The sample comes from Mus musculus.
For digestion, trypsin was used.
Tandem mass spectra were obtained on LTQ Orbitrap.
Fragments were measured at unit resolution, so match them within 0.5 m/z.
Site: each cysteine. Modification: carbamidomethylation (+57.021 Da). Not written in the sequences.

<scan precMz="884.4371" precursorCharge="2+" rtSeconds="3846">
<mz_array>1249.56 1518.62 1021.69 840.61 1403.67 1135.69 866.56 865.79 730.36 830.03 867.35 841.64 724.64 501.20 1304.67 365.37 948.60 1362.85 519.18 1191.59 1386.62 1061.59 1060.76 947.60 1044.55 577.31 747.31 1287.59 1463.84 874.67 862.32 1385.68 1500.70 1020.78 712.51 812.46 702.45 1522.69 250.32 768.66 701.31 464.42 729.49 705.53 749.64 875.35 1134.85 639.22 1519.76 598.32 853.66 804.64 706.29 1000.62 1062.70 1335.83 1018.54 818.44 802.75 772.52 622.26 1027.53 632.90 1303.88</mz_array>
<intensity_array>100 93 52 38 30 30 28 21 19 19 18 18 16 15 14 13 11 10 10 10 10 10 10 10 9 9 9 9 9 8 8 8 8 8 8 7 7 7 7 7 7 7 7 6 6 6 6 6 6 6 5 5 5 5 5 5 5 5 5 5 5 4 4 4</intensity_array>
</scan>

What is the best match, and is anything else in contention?
1. SGCTINNPAEFIVDPK(+6) | 0.99

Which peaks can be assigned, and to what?
250.32 y2; 365.37 y3; 464.42 y4; 577.31 y5; 724.64 y6; 853.66 y7; 1021.69 y9; 1135.69 y10; 1249.56 y11; 1362.85 y12; 1463.84 y13; 812.46 y14^2; 519.18 b5; 747.31 b7; 1044.55 b10; 1191.59 b11; 1304.67 b12; 1403.67 b13; 1518.62 b14; 501.20 b5-18; 729.49 b7-18; 730.36 b7-17; 1027.53 b10-17; 1287.59 b12-17; 1385.68 b13-18; 1386.62 b13-17; 1500.70 b14-18; 1519.76 b14 13C